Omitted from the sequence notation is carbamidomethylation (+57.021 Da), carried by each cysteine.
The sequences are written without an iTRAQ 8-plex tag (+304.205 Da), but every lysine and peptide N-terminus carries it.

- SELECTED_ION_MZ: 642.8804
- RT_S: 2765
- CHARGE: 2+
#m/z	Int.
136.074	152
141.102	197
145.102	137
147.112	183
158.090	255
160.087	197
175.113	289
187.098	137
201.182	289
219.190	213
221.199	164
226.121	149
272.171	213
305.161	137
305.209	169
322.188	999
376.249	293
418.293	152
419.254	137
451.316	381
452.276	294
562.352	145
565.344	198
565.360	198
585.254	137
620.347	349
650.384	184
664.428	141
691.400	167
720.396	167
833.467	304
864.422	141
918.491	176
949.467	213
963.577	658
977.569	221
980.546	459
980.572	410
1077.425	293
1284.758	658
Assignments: y2 = 322.19, y6 = 720.40, b1 = 452.28, b2 = 565.36, b3 = 664.43, b6 = 963.58, y1-17 = 158.09, y2-17 = 305.16, precursor = 1284.76, whole tag = 305.21
Proposed sequence: FIVIADFR (prob. 0.95)
Formula: C55[13C]7H97N14[15N]O14
Calculated mass: 1283.7545 Da
Bonds covered: 4 of 7
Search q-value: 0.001
Source protein: Ribose-5-phosphate isomerase (Rpia, P47968)
Location: 185-192
Organism: Mus musculus
Precursor neutral mass: 1283.746 Da
Stretches of unproven order: I4-D6, F7-R8

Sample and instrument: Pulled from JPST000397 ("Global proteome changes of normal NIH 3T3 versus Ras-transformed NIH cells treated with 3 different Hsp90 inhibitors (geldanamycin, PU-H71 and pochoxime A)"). Organism(s): Mus musculus. The sample: material: cultured fibroblast cells; time: 24 h treatment; medium: DMEM with 10% fetal bovine serum; mixed in run: normal NIH-3T3 and Ras-transformed NIH-3T3 cells treated with vehicle (DMSO), geldanamycin, PU-H71 or pochoxime A. Digestion: trypsin. Spectra were acquired on TripleTOF 5600.